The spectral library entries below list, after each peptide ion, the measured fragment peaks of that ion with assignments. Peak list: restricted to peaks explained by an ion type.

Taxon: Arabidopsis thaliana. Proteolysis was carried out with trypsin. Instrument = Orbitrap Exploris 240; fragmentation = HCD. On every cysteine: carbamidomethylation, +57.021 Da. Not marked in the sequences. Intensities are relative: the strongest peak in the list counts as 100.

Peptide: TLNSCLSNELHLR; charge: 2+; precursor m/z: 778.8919
• [110.072, 19] Imm-H
• [175.119, 53] y1+
• [187.145, 100] a2+
• [197.129, 17] b2-H2O+
• [215.139, 39] b2+
• [288.205, 24] y2+
• [301.189, 67] a3+
• [781.445, 22] y6+
• [868.472, 66] y7+
• [981.547, 39] y8+
• [1141.582, 28] y9+
• [1228.622, 32] y10+
• [1342.652, 31] y11+
Posterior probability: 0.99

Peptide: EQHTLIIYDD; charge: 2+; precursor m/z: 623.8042
• [110.071, 8] Imm-H
• [134.045, 20] y1+
• [136.076, 100] Imm-Y
• [187.145, 6] internal TL-CO
• [215.140, 9] internal TL
• [231.062, 11] y2-H2O+
• [249.073, 39] y2+
• [249.160, 12] internal IY-CO
• [251.103, 13] internal YD-CO
• [277.156, 6] internal IY
• [279.099, 31] internal YD
• [395.169, 5] b3+
• [412.136, 7] y3+
• [478.206, 8] b4-H2O+
• [496.216, 12] b4+
• [591.291, 22] b5-H2O+
• [609.300, 24] b5+
• [694.394, 5] a6+
• [704.374, 18] b6-H2O+
• [722.386, 42] b6+
• [817.461, 6] b7-H2O+
• [835.475, 14] b7+
Posterior probability: 0.99